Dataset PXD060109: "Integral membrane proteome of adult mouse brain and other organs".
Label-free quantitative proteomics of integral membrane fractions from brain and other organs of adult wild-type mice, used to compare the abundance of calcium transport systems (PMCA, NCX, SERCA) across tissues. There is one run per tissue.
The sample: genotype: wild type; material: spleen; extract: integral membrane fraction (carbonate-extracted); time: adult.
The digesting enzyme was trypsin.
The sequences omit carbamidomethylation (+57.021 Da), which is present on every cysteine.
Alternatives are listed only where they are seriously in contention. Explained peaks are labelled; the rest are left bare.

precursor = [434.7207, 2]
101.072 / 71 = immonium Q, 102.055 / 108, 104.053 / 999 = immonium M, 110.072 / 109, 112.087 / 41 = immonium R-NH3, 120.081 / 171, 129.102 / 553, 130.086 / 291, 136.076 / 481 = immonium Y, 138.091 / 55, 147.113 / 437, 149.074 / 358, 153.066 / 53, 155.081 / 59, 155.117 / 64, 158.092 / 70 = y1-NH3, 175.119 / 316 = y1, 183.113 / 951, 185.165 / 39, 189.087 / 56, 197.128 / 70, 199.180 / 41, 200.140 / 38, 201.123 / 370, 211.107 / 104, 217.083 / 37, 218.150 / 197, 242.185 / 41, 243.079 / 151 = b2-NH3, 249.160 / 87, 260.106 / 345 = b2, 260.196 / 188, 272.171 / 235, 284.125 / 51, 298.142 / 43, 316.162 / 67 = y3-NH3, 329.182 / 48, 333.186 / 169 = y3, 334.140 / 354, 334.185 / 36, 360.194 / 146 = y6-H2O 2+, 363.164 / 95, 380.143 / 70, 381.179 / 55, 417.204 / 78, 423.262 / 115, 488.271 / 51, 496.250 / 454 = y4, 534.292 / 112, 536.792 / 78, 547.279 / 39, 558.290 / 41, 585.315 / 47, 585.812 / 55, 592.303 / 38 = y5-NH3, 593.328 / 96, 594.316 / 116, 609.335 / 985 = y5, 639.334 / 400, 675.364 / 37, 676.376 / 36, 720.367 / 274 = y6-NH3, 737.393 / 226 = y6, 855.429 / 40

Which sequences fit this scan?
MQLYASR (95%)

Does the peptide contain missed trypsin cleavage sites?
The peptide contains none.

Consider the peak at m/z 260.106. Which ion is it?
m/z: 260.106 | Ion: b2 | Description: the first 2 residues (MQ), charge 1+